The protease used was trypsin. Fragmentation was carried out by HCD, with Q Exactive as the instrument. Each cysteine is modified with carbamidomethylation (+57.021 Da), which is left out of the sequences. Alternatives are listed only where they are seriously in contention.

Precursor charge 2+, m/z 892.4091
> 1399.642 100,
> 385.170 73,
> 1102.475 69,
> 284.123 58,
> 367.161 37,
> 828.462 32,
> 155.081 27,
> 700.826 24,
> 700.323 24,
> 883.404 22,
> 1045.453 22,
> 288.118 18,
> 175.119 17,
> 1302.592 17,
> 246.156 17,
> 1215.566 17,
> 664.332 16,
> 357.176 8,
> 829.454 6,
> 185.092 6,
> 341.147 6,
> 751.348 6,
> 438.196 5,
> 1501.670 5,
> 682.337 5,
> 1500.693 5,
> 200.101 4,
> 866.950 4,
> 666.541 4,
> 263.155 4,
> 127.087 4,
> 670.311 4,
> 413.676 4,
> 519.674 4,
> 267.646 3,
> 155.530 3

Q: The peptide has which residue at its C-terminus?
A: R, that is, arginine.

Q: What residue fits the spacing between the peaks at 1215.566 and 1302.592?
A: Taking the difference yields 87.026, in agreement with serine (S), residue mass 87.032.

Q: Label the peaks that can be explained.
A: y1+ +R at 175.119; y6+ at 670.311; y11+ at 1045.453; y12+ +G at 1102.475; y13+ +L at 1215.566; y14+ +S at 1302.592; y15+ +P at 1399.642; y15++ at 700.323; y16+ +T at 1500.693; b2+ +PG at 155.081; b3+ +E at 284.123; b4+ +T at 385.170; b7+ +PSL at 682.337; b4-H2O+ at 367.161; b7-H2O+ at 664.332; a2+ at 127.087; a4+ at 357.176; precursor-H2O++ at 883.404; internal PS at 185.092; internal GET at 288.118; y15++ isotope at 700.826

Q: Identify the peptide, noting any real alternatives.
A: PGETPSLGGGSSSGTSSYR
P(correct): 99%

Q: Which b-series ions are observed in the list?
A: b2, b3, b4 and b7.

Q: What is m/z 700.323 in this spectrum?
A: The signal at m/z 700.323 is annotated y15++: the last 15 residues (PSLGGGSSSGTSSYR), charge 2+.